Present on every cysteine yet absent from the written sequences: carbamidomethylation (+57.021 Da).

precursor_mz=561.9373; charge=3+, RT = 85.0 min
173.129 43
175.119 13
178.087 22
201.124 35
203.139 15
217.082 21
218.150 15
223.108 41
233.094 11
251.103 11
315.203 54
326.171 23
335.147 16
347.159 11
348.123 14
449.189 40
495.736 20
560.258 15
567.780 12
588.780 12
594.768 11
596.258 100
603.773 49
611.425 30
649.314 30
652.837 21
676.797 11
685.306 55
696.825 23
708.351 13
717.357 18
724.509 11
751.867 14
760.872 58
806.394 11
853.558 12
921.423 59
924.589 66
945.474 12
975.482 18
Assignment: YSEMVVPILSPDPAK with a calcium ion in place of two protons (+37.947 Da) (unlocalised)
Probability: 40%
What each peak is: 201.124 y2-NH3; 218.150 y2; 223.108 a2; 233.094 b2-H2O; 251.103 b2; 315.203 y3; 348.123 int. SEM; 652.837 y12(2+); 708.351 y13-H2O(2+); 717.357 y13(2+); 751.867 y14-H2O(2+); 760.872 y14(2+); 975.482 y9

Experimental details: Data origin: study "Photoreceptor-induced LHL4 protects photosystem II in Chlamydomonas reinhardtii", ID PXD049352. The sample was taken from Chlamydomonas reinhardtii. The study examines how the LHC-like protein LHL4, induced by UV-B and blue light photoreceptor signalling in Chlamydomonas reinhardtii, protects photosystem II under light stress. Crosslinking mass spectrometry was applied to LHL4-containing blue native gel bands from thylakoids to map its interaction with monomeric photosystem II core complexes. Digestion of the proteins employed trypsin. Instrument used: Orbitrap Exploris 480.